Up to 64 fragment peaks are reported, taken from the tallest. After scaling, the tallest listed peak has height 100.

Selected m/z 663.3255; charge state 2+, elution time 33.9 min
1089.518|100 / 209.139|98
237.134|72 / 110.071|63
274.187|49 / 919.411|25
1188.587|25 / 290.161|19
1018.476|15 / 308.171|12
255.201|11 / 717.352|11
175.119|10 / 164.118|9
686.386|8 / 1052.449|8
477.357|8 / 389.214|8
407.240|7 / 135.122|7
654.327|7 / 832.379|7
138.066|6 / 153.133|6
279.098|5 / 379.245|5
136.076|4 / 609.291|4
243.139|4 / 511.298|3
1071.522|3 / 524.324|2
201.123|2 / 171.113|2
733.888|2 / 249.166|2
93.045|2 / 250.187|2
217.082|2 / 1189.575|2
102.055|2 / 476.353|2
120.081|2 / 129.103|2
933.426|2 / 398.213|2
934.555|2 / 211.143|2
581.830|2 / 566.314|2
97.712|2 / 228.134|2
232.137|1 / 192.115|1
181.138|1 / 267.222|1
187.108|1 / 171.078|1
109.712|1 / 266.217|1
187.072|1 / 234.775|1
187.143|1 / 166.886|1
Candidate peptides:
#1 HVAVSDVNDDVR	0.99
Modifications: none; Calculated monoisotopic mass: 1324.6371 Da; Bond coverage: 9 of 11; Protein: 26S proteasome non-ATPase regulatory subunit 1 (PSMD1, Q99460); Position in protein: 604-615; Taxon: Homo sapiens; Stretches of unproven order: V7-D9
Fragment assignments: 110.071 = Imm-H, 171.113 = internal-VA, 175.119 = y1, 187.108 = internal-VS, 209.139 = a2, 237.134 = b2, 274.187 = y2, 290.161 = b3-H2O, 308.171 = b3, 379.245 = a4, 389.214 = y3, 407.240 = b4, 717.352 = y6, 832.379 = y7, 919.411 = y8, 1018.476 = y9, 1089.518 = y10, 1188.587 = y11

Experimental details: The origin of the sample is Homo sapiens. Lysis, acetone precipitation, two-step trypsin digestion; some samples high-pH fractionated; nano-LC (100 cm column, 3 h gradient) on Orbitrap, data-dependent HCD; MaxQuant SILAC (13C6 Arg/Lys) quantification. The sample: strain: HCA2-hTert; material: primary fibroblasts; genotype: ATG7 knockout; treatment: heavy SILAC labeling (13C6 Arg, 13C6 Lys); time: 6 days of labeling; medium: SILAC MEM with 15% dialyzed FBS; setting: confluent quiescent culture. Tandem mass spectra were obtained by HCD.